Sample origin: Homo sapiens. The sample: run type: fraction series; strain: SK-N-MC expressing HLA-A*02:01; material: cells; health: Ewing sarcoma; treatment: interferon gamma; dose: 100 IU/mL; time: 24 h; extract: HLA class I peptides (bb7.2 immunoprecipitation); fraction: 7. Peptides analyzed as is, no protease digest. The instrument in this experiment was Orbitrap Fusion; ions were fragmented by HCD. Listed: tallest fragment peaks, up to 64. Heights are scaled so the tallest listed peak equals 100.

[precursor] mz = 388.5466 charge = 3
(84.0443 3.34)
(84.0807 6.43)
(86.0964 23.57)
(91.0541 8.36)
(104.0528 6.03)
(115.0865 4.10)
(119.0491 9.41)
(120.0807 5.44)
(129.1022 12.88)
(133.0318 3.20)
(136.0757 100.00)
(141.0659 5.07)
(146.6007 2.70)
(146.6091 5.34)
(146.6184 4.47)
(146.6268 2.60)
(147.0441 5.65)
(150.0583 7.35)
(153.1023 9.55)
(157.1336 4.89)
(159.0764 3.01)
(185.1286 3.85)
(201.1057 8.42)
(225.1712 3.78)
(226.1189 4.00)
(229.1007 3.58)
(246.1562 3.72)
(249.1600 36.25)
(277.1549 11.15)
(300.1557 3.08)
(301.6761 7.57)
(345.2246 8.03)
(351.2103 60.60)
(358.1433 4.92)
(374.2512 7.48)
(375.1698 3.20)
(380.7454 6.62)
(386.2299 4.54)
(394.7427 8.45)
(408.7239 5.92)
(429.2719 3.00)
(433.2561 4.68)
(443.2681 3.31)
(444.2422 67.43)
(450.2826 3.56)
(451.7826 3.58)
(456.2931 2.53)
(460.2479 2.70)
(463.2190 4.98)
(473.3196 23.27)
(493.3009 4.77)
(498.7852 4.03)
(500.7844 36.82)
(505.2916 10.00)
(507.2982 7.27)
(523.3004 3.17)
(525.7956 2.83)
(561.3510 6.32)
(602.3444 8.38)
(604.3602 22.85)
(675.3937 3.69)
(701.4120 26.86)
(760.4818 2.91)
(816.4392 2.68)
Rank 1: YLADPMKARV (confidence 0.99)
Mods: none | Formula: C52H86N14O14S | Calculated mass: 1162.6169 Da | Mass error: +0.9 ppm | Share of listed intensity explained: 68% | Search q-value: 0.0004 | Protein: Signal recognition particle 9 kDa protein (SRP9, P49458) | Position in protein: 18-27 | Protein's organism: Homo sapiens | Order not fixed by the main ion series: A8-V10
Matched peaks:
ion	m/z
immonium Y	136.0757
y8 2+	444.2422
y6 2+	351.2103
y9 2+	500.7844
a2	249.1600
y6	701.4120
immonium L/I	86.0964
y4	473.3196
y5	604.3602
b2	277.1549
int. PM-CO	201.1057
y3	345.2246
immonium K-NH3	84.0807
immonium M	104.0528
y7 2+	408.7239
b4	463.2190
int. LA-CO	157.1336
int. LA	185.1286
int. PM	229.1007
int. LAD	300.1557
y7	816.4392
y4-NH3	456.2931